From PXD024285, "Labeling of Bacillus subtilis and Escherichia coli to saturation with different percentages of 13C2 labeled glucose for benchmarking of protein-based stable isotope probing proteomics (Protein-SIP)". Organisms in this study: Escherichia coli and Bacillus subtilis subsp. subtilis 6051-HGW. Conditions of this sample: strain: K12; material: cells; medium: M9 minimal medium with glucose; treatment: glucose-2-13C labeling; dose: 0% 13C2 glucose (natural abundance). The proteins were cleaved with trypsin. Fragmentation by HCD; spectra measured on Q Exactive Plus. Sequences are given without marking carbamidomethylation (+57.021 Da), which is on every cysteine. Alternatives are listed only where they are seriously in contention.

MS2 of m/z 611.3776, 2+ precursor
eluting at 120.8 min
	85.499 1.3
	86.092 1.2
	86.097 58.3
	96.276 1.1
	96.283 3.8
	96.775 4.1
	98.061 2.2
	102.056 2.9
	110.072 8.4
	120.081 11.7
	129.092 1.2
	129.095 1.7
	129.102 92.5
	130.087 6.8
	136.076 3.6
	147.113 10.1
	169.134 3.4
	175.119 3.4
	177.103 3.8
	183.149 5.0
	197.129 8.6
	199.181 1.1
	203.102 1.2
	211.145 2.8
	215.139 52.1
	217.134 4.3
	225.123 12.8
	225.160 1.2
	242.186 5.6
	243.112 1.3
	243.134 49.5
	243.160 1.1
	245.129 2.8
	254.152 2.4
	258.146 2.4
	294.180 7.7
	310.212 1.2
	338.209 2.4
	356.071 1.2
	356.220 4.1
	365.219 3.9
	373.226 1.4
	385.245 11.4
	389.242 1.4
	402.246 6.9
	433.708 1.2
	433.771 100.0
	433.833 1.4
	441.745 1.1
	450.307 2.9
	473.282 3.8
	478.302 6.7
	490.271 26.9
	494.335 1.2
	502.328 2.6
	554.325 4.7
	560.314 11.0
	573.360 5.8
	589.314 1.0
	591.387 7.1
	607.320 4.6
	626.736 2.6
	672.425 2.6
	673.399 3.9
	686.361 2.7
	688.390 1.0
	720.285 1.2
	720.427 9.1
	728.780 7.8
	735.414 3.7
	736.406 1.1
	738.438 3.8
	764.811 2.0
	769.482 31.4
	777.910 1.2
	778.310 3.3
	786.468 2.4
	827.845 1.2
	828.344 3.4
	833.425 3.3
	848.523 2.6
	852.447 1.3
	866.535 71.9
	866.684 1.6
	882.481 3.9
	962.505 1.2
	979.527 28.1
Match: ELLPPVALLEK 99%
Chemical formula: C58H100N12O16
Precursor mass error: +2.1 ppm
Share of listed intensity explained: 73%
Bonds covered: 8 of 10
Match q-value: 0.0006
Taxon: Escherichia coli
Residues whose order the peaks leave open: E1-L2, L9-E10
Ion assignments:
86.097 → imm L/I
102.056 → a1
129.102 → y1-H2O
130.087 → y1-NH3
147.113 → y1
169.134 → int PV-CO
183.149 → int LP-CO
197.129 → int PV
211.145 → int LP
215.139 → a2
225.123 → b2-H2O
243.134 → b2
258.146 → y2-H2O
294.180 → int PPV
338.209 → b3-H2O
356.220 → b3
365.219 → int PPVA
385.245 → y7^2
389.242 → y3
433.771 → y8^2
478.302 → int PPVAL
494.335 → int PVALL
502.328 → y4
573.360 → y5
591.387 → int PPVALL
672.425 → y6
720.427 → b7
769.482 → y7
848.523 → y8-H2O
866.535 → y8